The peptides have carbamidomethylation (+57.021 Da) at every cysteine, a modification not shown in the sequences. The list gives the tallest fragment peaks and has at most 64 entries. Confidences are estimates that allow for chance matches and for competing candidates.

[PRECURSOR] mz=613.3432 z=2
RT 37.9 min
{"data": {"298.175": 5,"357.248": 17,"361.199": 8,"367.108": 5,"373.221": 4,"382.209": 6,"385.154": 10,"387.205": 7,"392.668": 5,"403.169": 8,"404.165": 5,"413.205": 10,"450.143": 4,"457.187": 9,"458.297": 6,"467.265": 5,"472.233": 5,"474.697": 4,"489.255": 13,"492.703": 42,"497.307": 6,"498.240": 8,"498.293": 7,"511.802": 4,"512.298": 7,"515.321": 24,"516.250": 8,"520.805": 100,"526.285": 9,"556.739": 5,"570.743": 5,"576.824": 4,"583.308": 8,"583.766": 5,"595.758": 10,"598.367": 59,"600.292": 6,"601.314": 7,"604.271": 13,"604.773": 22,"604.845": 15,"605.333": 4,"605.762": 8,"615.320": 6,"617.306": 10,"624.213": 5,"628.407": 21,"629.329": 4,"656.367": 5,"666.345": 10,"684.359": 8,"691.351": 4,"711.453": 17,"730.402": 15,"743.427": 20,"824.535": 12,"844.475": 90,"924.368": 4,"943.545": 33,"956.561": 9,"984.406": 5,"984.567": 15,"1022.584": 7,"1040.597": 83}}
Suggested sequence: GQPVTDIGTPIK
How sure: 99%
Next best: none close
Elemental formula: C54H92N14O18
Calculated mass: 1224.6714 Da
Mass error: +0.4 ppm
Backbone bonds with an ion: 8 of 11
Residues whose order the peaks leave open: G1-Q2, P10-K12
What each peak is: y3 at 357.25, y4 at 458.30, y5 at 515.32, y6 at 628.41, y7 at 743.43, y8 at 844.48, y9 at 943.55, y10 at 1040.60, y10++ at 520.81, b4 at 382.21, y5-H2O at 497.31, y5-NH3 at 498.29, y10-H2O at 1022.58, y10-H2O++ at 511.80, y10-NH3++ at 512.30, int PVT at 298.18, int PVTD at 413.21, int PVTDI at 526.29, int PVTDIG at 583.31

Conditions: Taxon: Adineta vaga. Bdelloid rotifer Adineta vaga was exposed to X-ray radiation and its soluble proteome was compared with non-irradiated animals at several times after irradiation. The aim was to find proteins induced by ionizing radiation, such as a horizontally acquired DNA ligase. Recorded for this sample: material: whole animal soluble protein extract. Enzyme: trypsin. Tandem mass spectra were obtained on timsTOF Pro.